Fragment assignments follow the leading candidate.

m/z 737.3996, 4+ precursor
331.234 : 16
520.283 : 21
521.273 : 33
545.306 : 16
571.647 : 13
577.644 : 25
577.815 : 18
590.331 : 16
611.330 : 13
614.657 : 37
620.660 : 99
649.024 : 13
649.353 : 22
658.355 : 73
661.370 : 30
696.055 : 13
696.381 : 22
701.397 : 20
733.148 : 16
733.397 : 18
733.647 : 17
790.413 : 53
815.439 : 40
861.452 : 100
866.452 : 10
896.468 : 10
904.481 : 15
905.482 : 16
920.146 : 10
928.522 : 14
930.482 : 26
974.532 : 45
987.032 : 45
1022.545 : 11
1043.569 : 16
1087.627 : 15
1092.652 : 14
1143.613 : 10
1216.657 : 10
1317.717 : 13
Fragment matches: 331.234 is y3, 590.331 is y5, 661.370 is y6, 790.413 is y7, 861.452 is y8, 974.532 is y9, 1087.627 is y10, 1216.657 is y11, 1317.717 is y12, 904.481 is b8, 521.273 is b9++, 577.815 is b10++, 520.283 is b14+++, 815.439 is b15++, 577.644 is b16+++, 930.482 is b17++, 620.660 is b17+++, 987.032 is b18++, 658.355 is b18+++, 1043.569 is b19++, 696.055 is b19+++, 1143.613 is b21++, 896.468 is b25+++, 733.148 is precursor-NH3++++, 733.397 is precursor-NH3++++ isotope, 733.647 is precursor-NH3++++ 2nd isotope, 905.482 is b8 isotope
Likeliest peptide: KYDEVLGVHLIGPHATELLAEAC[+57.0215]VALK, probability 99%
PTMs: carbamidomethylation on C23 | Molecular formula: C133H216N34O39S | Monoisotopic mass: 2945.5685 Da | Mass error: +0.3 ppm | Explained intensity: 79% | Cleavages seen: 14 of 26 | Precursor neutral mass: 2945.569 Da | Order not shown by the fragments: K1-V8, I11-H14, C23-V24, L26-K27

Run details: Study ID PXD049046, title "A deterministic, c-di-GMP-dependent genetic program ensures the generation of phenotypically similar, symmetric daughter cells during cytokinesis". Species sampled: Myxococcus xanthus. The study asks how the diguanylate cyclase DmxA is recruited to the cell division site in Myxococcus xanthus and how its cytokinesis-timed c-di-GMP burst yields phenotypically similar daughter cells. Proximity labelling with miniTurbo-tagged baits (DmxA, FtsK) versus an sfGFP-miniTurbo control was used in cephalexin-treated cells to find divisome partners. Conditions of this sample: material: cells; treatment: biotin 100 µM and cephalexin 35 µg/ml; time: 4 h; medium: 1% CTT liquid medium; extract: streptavidin enrichment of biotinylated proteins, on-bead tryptic digest. Protease for the digest: trypsin. Spectra from Orbitrap Exploris 480, fragmentation method HCD.